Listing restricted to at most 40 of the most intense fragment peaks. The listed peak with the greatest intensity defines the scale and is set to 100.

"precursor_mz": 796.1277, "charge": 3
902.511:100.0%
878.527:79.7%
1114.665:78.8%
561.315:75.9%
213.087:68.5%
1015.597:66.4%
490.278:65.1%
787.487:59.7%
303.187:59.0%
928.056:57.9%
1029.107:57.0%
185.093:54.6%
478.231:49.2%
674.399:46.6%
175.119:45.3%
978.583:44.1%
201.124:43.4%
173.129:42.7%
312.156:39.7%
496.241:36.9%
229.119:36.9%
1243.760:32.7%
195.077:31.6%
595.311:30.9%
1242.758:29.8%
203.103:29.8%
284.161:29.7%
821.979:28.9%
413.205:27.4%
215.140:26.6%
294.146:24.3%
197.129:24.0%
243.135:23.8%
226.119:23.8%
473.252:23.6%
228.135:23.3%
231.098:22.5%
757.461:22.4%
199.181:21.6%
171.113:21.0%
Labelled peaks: [(902.51, "y8"), (878.53, "y16^2"), (1114.67, "y10"), (561.32, "y5"), (213.09, "b2-H2O"), (1015.60, "y9"), (490.28, "y4"), (787.49, "y7"), (928.06, "y17^2"), (1029.11, "y19^2"), (674.40, "y6"), (175.12, "y1"), (978.58, "y18^2"), (201.12, "int TV"), (173.13, "int TV-CO"), (312.16, "b3-H2O"), (229.12, "int ID"), (1243.76, "y11 iso1"), (1242.76, "y11"), (203.10, "a2"), (821.98, "y15^2"), (413.21, "b4-H2O"), (215.14, "int LE-CO"), (243.14, "int LE"), (473.25, "y4-NH3"), (231.10, "b2"), (757.46, "y14^2"), (171.11, "int GL")]
Proposed sequence: ETVTTVLETGLKVIDLLAPFAR (confidence 0.99)
Modified residues: none; Formula: C109H184N26O33; Observed mass: 2385.361 Da

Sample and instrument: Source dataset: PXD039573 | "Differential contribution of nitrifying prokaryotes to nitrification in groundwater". Conditions of this sample: material: groundwater filter biomass (0.2 µm); setting: karstic carbonate rock aquifer groundwater; extract: phenol-chloroform protein extract, in-gel tryptic digest. Digestion enzyme: trypsin. Run on Q Exactive HF, fragmented with HCD.